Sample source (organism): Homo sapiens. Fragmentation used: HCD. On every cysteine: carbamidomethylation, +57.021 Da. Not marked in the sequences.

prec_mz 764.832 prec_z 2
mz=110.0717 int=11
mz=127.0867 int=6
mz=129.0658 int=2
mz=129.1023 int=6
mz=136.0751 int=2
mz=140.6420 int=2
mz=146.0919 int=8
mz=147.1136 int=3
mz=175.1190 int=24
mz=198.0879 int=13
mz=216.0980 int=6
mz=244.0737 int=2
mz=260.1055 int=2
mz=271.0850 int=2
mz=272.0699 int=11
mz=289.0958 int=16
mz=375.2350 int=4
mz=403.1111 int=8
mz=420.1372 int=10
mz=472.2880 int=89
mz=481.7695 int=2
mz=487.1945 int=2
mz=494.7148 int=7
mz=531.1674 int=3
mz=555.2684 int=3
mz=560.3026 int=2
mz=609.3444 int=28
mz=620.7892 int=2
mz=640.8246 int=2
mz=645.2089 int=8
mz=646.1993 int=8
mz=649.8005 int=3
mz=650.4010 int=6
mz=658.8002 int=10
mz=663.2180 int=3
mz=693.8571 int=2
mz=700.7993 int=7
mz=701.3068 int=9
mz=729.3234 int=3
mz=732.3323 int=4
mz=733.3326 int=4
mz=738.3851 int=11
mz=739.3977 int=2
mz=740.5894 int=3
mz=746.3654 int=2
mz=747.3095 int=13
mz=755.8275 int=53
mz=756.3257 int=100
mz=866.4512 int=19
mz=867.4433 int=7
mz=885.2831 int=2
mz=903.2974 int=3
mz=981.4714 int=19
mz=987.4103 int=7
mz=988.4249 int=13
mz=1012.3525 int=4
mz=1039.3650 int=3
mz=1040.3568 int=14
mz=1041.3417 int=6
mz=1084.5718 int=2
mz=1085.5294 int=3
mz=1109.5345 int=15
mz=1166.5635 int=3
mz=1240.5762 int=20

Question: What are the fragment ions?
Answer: y1 +R 175.1190 | y3 +SI 375.2350 | y4 +P 472.2880 | y5 +H 609.3444 | y6 +E 738.3851 | y7 +Q 866.4512 | y8 +D 981.4714 | y9 +Q 1109.5345 | y9^2 555.2684 | y10 +M 1240.5762 | y10^2 620.7892 | y11^2 +C 700.7993 | b2 +QC 289.0958 | b3 +M 420.1372 | b5 +QD 663.2180 | b2-H2O 271.0850 | b2-NH3 272.0699 | b3-NH3 403.1111 | b4-NH3 531.1674 | b5-H2O 645.2089 | b5-NH3 646.1993 | b7-NH3 903.2974 | b8-H2O 1039.3650 | b8-NH3 1040.3568 | parent-H2O^2 755.8275 | parent-NH3^2 756.3257 | MQ internal 260.1055 | imm(H) 110.0717 | y11^2 iso1 701.3068

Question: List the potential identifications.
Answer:
* QCMQDQEHPSIR (near certain)

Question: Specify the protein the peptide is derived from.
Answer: Importin-5 (IPO5, O00410), residues 179 to 190.

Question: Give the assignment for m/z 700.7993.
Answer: The peak at m/z 700.7993 is assigned to y11^2, which represents the last 11 residues (CMQDQEHPSIR), charge 2+.

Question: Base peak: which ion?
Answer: The identity of the m/z 756.3257 peak is parent-NH3^2: the whole peptide after loss of ammonia.